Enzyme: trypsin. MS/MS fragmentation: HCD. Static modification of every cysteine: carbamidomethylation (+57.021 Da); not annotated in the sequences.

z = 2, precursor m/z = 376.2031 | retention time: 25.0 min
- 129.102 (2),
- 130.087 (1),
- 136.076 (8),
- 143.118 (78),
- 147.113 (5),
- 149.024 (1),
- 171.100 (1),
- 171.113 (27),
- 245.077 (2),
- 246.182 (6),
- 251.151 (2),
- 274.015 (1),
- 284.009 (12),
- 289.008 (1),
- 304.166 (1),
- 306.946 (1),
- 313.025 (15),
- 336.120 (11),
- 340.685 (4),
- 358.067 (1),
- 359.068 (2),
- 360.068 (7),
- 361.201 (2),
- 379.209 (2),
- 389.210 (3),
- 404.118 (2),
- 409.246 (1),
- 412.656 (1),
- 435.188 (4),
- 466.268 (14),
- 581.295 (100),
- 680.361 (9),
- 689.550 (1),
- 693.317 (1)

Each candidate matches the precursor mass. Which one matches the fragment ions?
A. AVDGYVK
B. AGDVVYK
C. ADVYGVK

The peptide is AVDGYVK (A).

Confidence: confident
Ions assigned: 147.113 -> y1; 246.182 -> y2; 409.246 -> y3; 466.268 -> y4; 581.295 -> y5; 680.361 -> y6; 340.685 -> y6^2+; 171.113 -> b2; 129.102 -> y1-18; 130.087 -> y1-17; 143.118 -> a2; 336.120 -> int. DGY; 435.188 -> int. VDGY; 136.076 -> imm Y